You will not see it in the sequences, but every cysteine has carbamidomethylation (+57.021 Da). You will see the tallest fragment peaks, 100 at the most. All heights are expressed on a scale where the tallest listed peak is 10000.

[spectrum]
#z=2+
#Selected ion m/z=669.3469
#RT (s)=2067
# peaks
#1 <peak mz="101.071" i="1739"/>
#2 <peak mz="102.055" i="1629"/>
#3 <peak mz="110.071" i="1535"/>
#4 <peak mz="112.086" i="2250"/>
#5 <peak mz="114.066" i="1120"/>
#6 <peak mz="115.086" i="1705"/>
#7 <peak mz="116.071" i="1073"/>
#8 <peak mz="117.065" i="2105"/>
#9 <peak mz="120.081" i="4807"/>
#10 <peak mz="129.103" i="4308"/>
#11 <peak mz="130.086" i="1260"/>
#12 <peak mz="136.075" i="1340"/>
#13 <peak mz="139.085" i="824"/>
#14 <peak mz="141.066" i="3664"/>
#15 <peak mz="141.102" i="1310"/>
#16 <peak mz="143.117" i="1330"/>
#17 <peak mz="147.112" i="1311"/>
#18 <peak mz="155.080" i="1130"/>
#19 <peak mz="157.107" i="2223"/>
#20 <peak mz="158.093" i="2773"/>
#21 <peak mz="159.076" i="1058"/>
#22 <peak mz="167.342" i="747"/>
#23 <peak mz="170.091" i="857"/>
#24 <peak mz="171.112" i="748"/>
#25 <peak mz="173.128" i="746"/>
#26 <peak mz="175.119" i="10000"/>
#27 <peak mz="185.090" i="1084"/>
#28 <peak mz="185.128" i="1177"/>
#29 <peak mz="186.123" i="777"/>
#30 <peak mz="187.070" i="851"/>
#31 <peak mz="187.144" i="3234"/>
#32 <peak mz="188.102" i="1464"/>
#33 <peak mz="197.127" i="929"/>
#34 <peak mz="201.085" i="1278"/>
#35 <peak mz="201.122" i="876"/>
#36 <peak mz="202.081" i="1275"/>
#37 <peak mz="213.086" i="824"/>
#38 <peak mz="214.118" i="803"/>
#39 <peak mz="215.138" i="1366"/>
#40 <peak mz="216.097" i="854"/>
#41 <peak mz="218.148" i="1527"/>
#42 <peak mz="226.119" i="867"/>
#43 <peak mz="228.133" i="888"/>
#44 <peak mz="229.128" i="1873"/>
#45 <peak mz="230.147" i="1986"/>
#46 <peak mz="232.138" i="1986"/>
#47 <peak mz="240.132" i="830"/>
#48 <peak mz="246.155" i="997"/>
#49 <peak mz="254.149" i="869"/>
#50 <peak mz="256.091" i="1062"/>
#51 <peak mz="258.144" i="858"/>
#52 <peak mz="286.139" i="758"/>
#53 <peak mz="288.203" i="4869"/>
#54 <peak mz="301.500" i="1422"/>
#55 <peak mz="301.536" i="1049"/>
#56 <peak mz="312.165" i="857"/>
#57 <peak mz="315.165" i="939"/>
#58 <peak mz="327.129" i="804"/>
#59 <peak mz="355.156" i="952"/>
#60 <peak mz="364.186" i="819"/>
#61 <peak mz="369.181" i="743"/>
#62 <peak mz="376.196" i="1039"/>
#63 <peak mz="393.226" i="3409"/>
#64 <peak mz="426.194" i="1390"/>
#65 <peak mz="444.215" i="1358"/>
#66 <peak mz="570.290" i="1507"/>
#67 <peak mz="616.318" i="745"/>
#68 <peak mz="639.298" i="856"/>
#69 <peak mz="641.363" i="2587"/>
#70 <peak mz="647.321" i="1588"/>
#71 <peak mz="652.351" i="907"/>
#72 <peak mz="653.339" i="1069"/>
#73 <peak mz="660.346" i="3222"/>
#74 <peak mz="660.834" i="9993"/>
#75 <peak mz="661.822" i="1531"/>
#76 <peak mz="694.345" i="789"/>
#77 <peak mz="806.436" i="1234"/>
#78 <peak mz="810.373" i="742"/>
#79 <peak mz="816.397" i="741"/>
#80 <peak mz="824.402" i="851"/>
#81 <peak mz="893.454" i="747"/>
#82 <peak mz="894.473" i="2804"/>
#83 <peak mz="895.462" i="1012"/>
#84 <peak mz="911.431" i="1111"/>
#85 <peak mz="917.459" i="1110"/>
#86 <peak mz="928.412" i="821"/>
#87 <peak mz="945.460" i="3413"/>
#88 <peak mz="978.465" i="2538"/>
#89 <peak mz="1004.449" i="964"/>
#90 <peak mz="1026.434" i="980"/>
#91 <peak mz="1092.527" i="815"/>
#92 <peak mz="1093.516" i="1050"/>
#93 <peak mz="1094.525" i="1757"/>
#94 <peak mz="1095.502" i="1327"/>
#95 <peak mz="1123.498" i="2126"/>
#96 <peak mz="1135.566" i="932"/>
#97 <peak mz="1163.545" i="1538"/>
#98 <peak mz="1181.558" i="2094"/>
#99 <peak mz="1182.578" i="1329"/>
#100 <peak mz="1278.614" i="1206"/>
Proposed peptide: RSAESLTAEFAR
Confidence in the match: confident
Modifications: none | Calculated mass: 1336.6735 Da | Bonds covered: 6 of 11 | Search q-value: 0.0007 | Source protein: Dihydrolipoamide acetyltransferase component of pyruvate dehydrogenase complex (OGH68_18890, A0ABY6I8J4) | Residues whose order the peaks leave open: S2-E4, S5-L6, T7-E9
Ion assignments: 175.12 y1; 246.16 y2; 393.23 y3; 694.35 y6; 894.47 y8; 1181.56 y11; 444.22 b4; 945.46 b9; 1092.53 b10; 157.11 y1-H2O; 158.09 y1-NH3; 229.13 y2-NH3; 376.20 y3-NH3; 364.19 b7-H2O²⁺; 917.46 a9; 660.35 p-H2O²⁺; 660.83 p-NH3²⁺; 102.06 immonium E; 112.09 immonium R-NH3; 120.08 immonium F

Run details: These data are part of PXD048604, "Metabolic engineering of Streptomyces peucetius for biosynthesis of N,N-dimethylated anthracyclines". In terms of species, the sample is from Streptomyces peucetius subsp. caesius. Proteolysis was carried out with trypsin. Measured on Q Exactive HF (HCD).